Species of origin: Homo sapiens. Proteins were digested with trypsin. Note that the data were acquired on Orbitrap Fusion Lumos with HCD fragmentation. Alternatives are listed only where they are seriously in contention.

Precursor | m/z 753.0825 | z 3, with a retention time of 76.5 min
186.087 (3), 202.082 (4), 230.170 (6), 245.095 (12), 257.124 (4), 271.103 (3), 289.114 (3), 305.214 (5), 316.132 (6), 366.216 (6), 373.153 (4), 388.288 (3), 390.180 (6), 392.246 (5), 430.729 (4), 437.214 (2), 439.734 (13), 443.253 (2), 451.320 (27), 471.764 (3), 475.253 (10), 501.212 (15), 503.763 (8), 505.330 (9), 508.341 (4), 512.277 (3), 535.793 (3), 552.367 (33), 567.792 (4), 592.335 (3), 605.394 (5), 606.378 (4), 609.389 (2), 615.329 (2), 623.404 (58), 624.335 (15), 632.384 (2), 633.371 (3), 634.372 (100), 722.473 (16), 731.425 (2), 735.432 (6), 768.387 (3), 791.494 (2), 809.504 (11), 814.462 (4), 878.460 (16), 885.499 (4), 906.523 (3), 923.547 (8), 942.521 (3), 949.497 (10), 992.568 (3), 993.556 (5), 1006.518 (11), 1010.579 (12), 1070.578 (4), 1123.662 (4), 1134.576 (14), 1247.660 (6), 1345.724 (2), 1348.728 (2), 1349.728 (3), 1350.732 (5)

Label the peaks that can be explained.
186.087 (internal GQ) | 202.082 (internal SN) | 245.095 (internal PM[Oxidation]) | 257.124 (internal AGQ) | 271.103 (internal SNS-H2O) | 289.114 (internal SNS) | 305.214 (whole tag) | 316.132 (internal PM[Oxidation]A) | 373.153 (internal PM[Oxidation]AG) | 392.246 (b1) | 451.320 (y1) | 501.212 (internal PM[Oxidation]AGQ) | 505.330 (b2) | 552.367 (y2) | 605.394 (y3-H2O) | 606.378 (a3) | 623.404 (y3) | 634.372 (b3) | 722.473 (y4) | 731.425 (b4) | 791.494 (y5-H2O) | 809.504 (y5) | 814.462 (b5-CH4SO) | 878.460 (b5) | 885.499 (b6-CH4SO) | 906.523 (y6-NH3) | 923.547 (y6) | 942.521 (b7-CH4SO) | 949.497 (b6) | 992.568 (y7-H2O) | 993.556 (y7-NH3) | 1006.518 (b7) | 1010.579 (y7) | 1070.578 (b8-CH4SO) | 1123.662 (y8) | 1134.576 (b8) | 1247.660 (b9)

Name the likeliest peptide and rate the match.
[TMTpro]-SLEPM[Oxidation]AGQLSNSVATK[TMTpro] - 0.99

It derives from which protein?
Enhancer of mRNA-decapping protein 4 (EDC4, Q6P2E9), residues 1058 to 1073.

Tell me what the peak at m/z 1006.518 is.
The ion b7 accounts for m/z 1006.518: the first 7 residues (SLEPMAG), charge 1+.

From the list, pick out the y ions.
y1, y2, y3, y4, y5, y6, y7 and y8.

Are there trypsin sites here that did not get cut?
No missed sites.